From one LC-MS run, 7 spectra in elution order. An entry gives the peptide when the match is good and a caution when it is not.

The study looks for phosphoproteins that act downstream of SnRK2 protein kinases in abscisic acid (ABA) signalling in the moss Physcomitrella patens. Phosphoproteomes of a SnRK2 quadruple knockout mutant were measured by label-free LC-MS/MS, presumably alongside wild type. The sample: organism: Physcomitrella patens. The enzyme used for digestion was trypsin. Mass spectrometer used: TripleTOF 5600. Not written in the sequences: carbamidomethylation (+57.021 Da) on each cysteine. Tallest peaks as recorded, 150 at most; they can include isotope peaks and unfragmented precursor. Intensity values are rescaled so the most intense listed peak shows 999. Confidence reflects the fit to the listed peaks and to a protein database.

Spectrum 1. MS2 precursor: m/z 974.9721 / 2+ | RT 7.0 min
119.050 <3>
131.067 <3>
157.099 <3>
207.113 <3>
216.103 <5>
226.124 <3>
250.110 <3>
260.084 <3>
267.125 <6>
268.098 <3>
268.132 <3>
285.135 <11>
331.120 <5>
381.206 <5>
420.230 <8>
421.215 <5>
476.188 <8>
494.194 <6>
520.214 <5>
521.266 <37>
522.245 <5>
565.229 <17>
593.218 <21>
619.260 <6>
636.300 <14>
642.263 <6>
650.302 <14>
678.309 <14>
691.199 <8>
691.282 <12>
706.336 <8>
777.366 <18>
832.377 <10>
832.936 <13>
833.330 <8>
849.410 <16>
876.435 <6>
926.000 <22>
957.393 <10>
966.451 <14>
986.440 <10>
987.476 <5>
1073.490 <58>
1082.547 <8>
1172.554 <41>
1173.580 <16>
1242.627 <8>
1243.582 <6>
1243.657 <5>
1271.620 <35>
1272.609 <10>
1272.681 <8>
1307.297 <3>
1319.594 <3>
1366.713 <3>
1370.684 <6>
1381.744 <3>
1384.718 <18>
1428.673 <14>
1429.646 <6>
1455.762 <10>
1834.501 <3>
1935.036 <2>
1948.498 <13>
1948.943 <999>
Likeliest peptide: ASGDYAIVVSHNVDSGTTR 0.90
Precursor error: +0.5 ppm
Explained intensity: 81%
Order taken from the database: A1-D4, S10-H11, N12-V13, S15-R19
Labelled peaks: {"521.27": "y(5)", "636.30": "y(6)", "849.41": "y(8)", "1073.49": "y(10)", "1172.55": "y(11)", "1271.62": "y(12)", "1384.72": "y(13)", "1455.76": "y(14)", "331.12": "b(4)", "494.19": "b(5)", "565.23": "b(6)", "678.31": "b(7)", "777.37": "b(8)", "876.44": "b(9)", "1428.67": "b(14)", "619.26": "y(6)-NH3", "832.38": "y(8)-NH3", "1366.71": "y(13)-H2O", "706.34": "b(14)-NH3 2+", "966.45": "precursor-NH3 2+", "1948.94": "precursor"}

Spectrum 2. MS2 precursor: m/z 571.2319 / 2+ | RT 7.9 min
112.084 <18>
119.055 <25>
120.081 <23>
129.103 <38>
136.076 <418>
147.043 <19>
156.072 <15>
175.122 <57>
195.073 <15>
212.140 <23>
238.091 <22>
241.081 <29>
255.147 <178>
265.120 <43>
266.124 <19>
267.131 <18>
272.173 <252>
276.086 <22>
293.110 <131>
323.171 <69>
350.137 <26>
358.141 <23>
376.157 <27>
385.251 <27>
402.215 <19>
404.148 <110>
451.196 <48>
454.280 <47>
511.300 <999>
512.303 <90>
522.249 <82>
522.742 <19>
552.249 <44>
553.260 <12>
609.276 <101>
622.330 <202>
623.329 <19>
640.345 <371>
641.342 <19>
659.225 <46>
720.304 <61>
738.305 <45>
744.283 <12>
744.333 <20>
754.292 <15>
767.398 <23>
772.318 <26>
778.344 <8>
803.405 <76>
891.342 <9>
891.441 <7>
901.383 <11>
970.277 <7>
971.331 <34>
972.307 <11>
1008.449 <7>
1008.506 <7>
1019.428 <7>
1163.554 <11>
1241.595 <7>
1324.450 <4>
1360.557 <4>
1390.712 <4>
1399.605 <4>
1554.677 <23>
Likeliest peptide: [-17.0265]-QEYEGS[+79.9663]LPR 0.99
Precursor error: +0.3 ppm
Explained intensity: 75%
Order taken from the database: Q1-E2
Labelled peaks: {"175.12": "y(1)", "272.17": "y(2)", "385.25": "y(3)", "552.25": "y(4)", "609.28": "y(5)", "738.31": "y(6)", "901.38": "y(7)", "451.20": "y(7) 2+", "241.08": "b(2)", "404.15": "b(3)", "255.15": "y(2)-NH3", "454.28": "y(4)-H3PO4", "511.30": "y(5)-H3PO4", "640.35": "y(6)-H3PO4", "720.30": "y(6)-H2O", "803.41": "y(7)-H3PO4", "659.23": "b(6)-H3PO4", "772.32": "b(7)-H3PO4", "376.16": "a(3)", "522.25": "precursor-H3PO4 2+", "350.14": "int YEG", "136.08": "Imm-Y", "512.30": "y(5)-H3PO4 isotope"}

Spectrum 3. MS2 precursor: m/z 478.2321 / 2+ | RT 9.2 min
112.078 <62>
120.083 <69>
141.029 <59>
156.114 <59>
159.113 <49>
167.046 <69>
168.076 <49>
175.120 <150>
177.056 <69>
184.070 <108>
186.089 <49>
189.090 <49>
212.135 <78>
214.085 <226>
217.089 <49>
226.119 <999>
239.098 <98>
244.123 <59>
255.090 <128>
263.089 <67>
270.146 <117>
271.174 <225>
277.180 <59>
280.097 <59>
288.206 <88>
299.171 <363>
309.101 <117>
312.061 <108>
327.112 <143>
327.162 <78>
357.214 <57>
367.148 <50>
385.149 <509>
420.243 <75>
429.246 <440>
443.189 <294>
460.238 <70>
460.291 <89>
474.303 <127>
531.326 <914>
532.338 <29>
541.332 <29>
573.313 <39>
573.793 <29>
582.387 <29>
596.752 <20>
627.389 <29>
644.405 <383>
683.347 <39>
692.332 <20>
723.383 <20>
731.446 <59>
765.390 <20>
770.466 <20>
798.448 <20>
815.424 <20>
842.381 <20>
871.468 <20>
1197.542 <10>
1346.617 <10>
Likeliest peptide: S[+79.9663]GSLGSVLR 0.90; SGS[+79.9663]LGSVLR 0.05
Precursor error: -4.1 ppm
Explained intensity: 39%
Order taken from the database: S1-G2, S6-V7
Labelled peaks under the best match: {"175.12": "y(1)", "288.21": "y(2)", "474.30": "y(4)", "531.33": "y(5)", "644.41": "y(6)", "731.45": "y(7)", "312.06": "b(3)", "271.17": "y(2)-NH3", "627.39": "y(6)-NH3", "357.21": "y(7)-H2O 2+", "770.47": "y(8)-H2O", "214.09": "b(3)-H3PO4", "327.16": "b(4)-H3PO4", "429.25": "precursor-H3PO4 2+"}

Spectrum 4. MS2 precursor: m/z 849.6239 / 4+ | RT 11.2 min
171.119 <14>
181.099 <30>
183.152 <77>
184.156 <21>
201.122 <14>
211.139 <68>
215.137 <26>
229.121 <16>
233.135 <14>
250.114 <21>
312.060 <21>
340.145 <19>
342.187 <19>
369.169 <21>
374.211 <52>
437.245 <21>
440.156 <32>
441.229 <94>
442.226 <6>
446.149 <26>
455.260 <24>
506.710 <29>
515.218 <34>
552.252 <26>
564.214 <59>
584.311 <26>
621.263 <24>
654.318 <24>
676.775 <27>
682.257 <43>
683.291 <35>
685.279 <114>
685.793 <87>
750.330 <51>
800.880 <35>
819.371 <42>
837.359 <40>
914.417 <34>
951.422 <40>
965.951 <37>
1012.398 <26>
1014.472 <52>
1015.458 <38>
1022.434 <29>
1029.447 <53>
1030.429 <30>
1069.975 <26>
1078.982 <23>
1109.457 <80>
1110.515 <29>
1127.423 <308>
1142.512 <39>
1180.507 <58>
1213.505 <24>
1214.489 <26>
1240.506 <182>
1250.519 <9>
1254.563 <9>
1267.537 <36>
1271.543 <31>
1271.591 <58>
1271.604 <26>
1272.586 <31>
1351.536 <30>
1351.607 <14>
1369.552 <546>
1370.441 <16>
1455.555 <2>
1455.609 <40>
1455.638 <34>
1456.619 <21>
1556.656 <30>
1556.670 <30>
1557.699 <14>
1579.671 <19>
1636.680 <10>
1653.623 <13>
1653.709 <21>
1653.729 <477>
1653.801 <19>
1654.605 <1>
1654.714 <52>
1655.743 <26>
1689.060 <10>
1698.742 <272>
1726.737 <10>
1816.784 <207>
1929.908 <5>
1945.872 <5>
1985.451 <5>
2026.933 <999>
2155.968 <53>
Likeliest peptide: S[+79.9663]GSKLESNEDLEPIYPTSTSASANSGHDHER 0.75; SGS[+79.9663]KLESNEDLEPIYPTSTSASANSGHDHER 0.20
Labelled peaks under the best match: {"441.23": "y(3)", "750.33": "y(6)", "837.36": "y(7)", "1022.43": "y(9)", "1109.46": "y(10)", "1180.51": "y(11)", "1267.54": "y(12)", "1455.61": "y(14)", "1556.67": "y(15)", "1653.73": "y(16)", "1816.78": "y(17)", "2026.93": "y(19)", "2155.97": "y(20)", "312.06": "b(3)", "440.16": "b(4)", "1012.40": "b(9)", "506.71": "b(9) 2+", "1127.42": "b(10)", "564.21": "b(10) 2+", "1240.51": "b(11)", "1369.55": "b(12)", "685.28": "b(12) 2+", "1579.67": "b(14)", "1250.52": "y(12)-NH3", "1636.68": "y(16)-NH3", "1069.98": "y(20)-NH3 2+", "455.26": "b(5)-H3PO4", "584.31": "b(6)-H3PO4", "914.42": "b(9)-H3PO4", "1029.45": "b(10)-H3PO4", "515.22": "b(10)-H3PO4 2+", "1142.51": "b(11)-H3PO4", "1271.59": "b(12)-H3PO4", "1351.54": "b(12)-H2O", "676.78": "b(12)-NH3 2+", "1929.91": "b(18)-H3PO4", "1271.54": "b(24)-NH3 2+", "446.15": "int SNED", "1272.59": "b(12)-H3PO4 isotope", "1456.62": "y(14) isotope"}

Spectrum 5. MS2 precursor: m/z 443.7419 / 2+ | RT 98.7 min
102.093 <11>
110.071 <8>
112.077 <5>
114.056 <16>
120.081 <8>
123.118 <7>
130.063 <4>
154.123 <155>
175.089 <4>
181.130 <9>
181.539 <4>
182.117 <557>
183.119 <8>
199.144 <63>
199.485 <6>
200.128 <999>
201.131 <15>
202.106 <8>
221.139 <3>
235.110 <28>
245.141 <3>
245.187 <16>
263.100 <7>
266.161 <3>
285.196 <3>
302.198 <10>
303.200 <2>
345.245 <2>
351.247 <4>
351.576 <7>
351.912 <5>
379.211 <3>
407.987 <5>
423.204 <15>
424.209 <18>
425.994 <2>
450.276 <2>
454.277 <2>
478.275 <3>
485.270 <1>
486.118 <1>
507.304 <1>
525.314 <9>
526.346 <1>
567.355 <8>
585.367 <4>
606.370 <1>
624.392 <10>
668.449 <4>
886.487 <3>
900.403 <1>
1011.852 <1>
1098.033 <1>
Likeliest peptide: DFVAGLHK 0.60; something else 0.40
Labelled peaks: {"454.28": "y(4)", "525.31": "y(5)", "624.39": "y(6)", "263.10": "b(2)", "266.16": "y(2)-H2O", "235.11": "a(2)", "110.07": "Imm-H", "120.08": "Imm-F"}

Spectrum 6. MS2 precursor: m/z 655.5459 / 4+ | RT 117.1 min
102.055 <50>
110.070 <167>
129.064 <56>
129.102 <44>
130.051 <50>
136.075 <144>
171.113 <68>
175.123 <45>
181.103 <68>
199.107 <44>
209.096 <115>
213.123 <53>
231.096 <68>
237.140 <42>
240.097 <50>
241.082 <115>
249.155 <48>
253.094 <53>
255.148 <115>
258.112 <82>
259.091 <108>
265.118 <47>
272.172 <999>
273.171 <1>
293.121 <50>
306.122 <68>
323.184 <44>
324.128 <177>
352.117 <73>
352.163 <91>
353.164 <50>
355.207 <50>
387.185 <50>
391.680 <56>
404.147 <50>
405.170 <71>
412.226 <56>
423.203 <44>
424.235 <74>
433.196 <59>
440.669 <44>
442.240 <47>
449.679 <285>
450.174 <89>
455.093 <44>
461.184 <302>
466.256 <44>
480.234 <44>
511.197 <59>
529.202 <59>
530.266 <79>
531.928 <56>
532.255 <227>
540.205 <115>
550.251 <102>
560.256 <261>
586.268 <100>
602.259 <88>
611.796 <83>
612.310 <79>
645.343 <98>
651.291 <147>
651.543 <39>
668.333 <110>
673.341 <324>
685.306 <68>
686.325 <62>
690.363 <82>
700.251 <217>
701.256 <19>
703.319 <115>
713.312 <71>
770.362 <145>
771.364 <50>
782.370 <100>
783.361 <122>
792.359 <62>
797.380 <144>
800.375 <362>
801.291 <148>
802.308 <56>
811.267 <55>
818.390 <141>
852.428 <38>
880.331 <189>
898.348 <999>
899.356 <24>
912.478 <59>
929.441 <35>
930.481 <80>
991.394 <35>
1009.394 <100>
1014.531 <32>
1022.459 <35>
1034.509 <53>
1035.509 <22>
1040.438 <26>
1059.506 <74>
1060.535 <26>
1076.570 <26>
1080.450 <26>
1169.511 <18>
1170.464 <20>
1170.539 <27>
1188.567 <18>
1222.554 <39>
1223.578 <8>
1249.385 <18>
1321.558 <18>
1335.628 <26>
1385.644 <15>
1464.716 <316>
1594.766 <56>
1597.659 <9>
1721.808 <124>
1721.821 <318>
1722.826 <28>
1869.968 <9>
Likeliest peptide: HADHVLKEEYLEEQPTCST[+79.9663]PR 0.95
Precursor error: +2.8 ppm
Explained intensity: 65%
Order taken from the database: H1-D3, K7-E8, C17-T19, P20-R21
Labelled peaks: {"272.17": "y(2)", "700.25": "y(5)", "801.29": "y(6)", "898.35": "y(7)", "449.68": "y(7) 2+", "324.13": "b(3)", "461.18": "b(4)", "231.10": "b(4) 2+", "560.26": "b(5)", "673.34": "b(6)", "930.48": "b(8)", "1059.51": "b(9)", "530.27": "b(9) 2+", "611.80": "b(10) 2+", "668.33": "b(11) 2+", "1464.72": "b(12)", "797.38": "b(13) 2+", "531.93": "b(13) 3+", "1721.81": "b(14)", "255.15": "y(2)-NH3", "355.21": "y(3)-H3PO4", "442.24": "y(4)-H3PO4", "602.26": "y(5)-H3PO4", "703.32": "y(6)-H3PO4", "352.16": "y(6)-H3PO4 2+", "800.38": "y(7)-H3PO4", "880.33": "y(7)-H2O", "440.67": "y(7)-H2O 2+", "1009.39": "y(8)-NH3", "306.12": "b(3)-H2O", "912.48": "b(8)-H2O", "433.20": "a(4)", "645.34": "a(6)", "651.29": "precursor-NH3 4+", "171.11": "int PT-CO", "199.11": "int PT", "241.08": "int EE-H2O", "253.09": "int DH", "259.09": "int EE", "387.19": "int KEE", "550.25": "int KEEY", "102.06": "Imm-E", "110.07": "Imm-H", "136.08": "Imm-Y", "651.54": "precursor-NH3 4+ isotope", "701.26": "y(5) isotope", "899.36": "y(7) isotope", "1722.83": "b(14) isotope"}

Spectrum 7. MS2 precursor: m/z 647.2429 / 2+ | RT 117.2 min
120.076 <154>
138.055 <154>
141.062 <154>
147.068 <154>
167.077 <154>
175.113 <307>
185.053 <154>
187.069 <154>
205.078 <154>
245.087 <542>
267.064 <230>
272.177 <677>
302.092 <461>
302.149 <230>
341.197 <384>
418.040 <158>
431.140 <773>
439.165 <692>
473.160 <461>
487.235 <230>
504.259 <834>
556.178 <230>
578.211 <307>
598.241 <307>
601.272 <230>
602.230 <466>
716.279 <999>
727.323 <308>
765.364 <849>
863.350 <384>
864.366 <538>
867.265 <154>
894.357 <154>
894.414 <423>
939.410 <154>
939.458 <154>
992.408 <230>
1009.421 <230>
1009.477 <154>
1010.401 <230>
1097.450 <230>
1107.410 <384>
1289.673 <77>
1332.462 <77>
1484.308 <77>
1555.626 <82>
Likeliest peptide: ADDEFNYS[+79.9663]PR 0.99
Precursor error: +0.1 ppm
Explained intensity: 52%
Order taken from the database: A1-D2, D3-E4, P9-R10
Labelled peaks: {"272.18": "y(2)", "439.17": "y(3)", "602.23": "y(4)", "716.28": "y(5)", "863.35": "y(6)", "1107.41": "y(8)", "187.07": "b(2)", "431.14": "b(4)", "578.21": "b(5)", "341.20": "y(3)-H3PO4", "504.26": "y(4)-H3PO4", "765.36": "y(6)-H3PO4", "894.41": "y(7)-H3PO4", "1009.42": "y(8)-H3PO4"}